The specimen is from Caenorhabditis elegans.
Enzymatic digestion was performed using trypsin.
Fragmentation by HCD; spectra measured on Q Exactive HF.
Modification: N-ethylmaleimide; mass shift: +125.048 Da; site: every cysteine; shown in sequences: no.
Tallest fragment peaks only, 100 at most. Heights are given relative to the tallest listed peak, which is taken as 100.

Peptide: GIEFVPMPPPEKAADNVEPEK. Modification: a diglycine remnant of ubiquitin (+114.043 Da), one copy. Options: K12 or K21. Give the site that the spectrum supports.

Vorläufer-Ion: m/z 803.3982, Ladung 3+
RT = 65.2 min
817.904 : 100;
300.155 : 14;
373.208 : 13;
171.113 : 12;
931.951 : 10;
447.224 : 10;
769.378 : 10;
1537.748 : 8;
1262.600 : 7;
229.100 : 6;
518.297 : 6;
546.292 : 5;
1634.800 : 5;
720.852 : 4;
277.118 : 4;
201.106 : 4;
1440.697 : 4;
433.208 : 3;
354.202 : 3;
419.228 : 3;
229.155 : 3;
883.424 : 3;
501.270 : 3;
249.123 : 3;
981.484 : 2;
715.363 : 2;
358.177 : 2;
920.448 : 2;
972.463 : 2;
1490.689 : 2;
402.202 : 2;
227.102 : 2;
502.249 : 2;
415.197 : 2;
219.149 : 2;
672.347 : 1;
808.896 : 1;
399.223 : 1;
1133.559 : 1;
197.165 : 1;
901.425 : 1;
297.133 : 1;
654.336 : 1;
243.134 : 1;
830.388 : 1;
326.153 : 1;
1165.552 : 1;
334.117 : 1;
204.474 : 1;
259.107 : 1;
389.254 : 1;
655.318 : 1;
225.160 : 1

The site turns out to be K12: GIEFVPMPPPEK[GG]AADNVEPEK. ion(s): y3+ at 373.208, y4+ at 502.249 and y8+ at 901.425 | fits: K12 | does not fit: K21.

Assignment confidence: 99%
Peak annotations: 373.208 y3+; 502.249 y4+; 715.363 y6+; 830.388 y7+; 901.425 y8+; 972.463 y9+; 1440.697 y12+; 720.852 y12++; 1537.748 y13+; 769.378 y13++; 1634.800 y14+; 817.904 y14++; 883.424 y15++; 931.951 y16++; 981.484 y17++; 171.113 b2+; 300.155 b3+; 447.224 b4+; 546.292 b5+; 808.896 y14-H2O++; 419.228 a4+; 518.297 a5+; 201.106 int(PM-CO); 227.102 int(PE); 229.100 int(PM); 243.134 int(IE); 249.123 int(EF-CO); 259.107 int(EF-H2O); 277.118 int(EF); 326.153 int(PMP)